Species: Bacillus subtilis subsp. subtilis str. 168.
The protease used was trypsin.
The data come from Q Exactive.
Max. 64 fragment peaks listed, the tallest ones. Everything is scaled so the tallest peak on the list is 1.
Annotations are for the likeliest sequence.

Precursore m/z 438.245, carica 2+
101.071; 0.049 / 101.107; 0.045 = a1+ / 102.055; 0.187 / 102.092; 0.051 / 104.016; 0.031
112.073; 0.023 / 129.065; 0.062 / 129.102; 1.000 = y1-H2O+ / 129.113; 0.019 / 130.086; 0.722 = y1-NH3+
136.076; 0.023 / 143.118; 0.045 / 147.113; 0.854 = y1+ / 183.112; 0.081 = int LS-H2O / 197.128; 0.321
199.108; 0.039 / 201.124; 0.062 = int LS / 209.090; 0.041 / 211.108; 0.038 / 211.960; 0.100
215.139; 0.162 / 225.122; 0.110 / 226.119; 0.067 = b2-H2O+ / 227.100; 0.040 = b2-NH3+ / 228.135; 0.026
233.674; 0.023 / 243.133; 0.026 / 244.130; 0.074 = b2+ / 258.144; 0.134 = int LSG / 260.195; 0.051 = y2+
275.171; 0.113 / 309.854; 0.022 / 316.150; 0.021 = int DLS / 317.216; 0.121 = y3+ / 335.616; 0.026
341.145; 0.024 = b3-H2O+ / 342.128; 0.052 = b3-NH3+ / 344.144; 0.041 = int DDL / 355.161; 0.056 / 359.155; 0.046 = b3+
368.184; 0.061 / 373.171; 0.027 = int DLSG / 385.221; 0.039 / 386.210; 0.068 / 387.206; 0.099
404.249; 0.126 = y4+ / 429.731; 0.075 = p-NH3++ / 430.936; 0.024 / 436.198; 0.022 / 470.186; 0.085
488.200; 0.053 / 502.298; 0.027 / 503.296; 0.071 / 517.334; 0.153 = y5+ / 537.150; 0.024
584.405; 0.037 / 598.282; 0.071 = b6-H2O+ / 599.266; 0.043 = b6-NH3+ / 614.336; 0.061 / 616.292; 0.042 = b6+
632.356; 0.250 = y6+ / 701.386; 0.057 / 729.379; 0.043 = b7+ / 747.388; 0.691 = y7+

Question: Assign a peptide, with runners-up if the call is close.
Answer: KDDLSGIK - 99%

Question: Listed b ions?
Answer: b2, b3, b6 and b7.

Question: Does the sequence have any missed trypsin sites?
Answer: 1, after K1.

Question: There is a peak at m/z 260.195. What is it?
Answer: m/z 260.195 is assigned as y2+, that is, the last 2 residues (IK), charge 1+.

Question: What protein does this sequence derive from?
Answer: Probable ABC transporter extracellular-binding protein YckB (yckB, P42400), residues 142 to 149.